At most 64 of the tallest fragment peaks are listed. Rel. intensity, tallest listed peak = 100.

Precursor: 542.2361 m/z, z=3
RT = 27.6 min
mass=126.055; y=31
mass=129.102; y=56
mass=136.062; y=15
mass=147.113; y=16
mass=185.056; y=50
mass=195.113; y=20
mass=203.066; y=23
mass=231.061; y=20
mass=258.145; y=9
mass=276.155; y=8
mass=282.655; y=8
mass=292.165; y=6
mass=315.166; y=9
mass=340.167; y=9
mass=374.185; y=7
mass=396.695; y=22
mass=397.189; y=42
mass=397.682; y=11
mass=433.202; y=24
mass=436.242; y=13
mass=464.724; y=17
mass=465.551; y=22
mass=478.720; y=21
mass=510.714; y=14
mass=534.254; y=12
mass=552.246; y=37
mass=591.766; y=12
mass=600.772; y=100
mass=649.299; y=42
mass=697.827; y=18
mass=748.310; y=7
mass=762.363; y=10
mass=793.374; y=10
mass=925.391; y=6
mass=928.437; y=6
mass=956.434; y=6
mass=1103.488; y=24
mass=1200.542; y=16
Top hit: DDPPPPEDDENKEK
Est. probability: 0.99
Modified residues: none
Elemental formula: C67H101N17O30
Calculated mass: 1623.6900 Da
Mass error: -2.2 ppm
Backbone bonds with an ion: 8 of 13
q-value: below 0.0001
Protein: S-phase kinase-associated protein 1 (SKP1, P63208)
Location: 67-80
Protein's organism: Homo sapiens
Residues the ladder does not order: P6-E7, D9-K12
Matched peaks: 147.113 y1, 276.155 y2, 762.363 y6, 1103.488 y9, 552.246 y9++, 1200.542 y10, 600.772 y10++, 649.299 y11++, 433.202 y11+++, 697.827 y12++, 465.551 y12+++, 231.061 b2, 748.310 b7, 129.102 y1-H2O, 258.145 y2-H2O, 315.166 y5-H2O++, 591.766 y10-H2O++, 203.066 a2, 195.113 int(PP), 292.165 int(PPP)

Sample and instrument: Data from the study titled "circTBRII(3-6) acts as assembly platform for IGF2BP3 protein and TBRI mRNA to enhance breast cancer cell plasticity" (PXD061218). The material is from Homo sapiens. Sample conditions: strain: MDA-MB-231; material: cell lysate; extract: RNA pull-down with biotinylated antisense probe, on-bead tryptic digest. Enzymatic digestion was performed using trypsin. Instrument: Orbitrap Exploris 480 (fragmentation by HCD).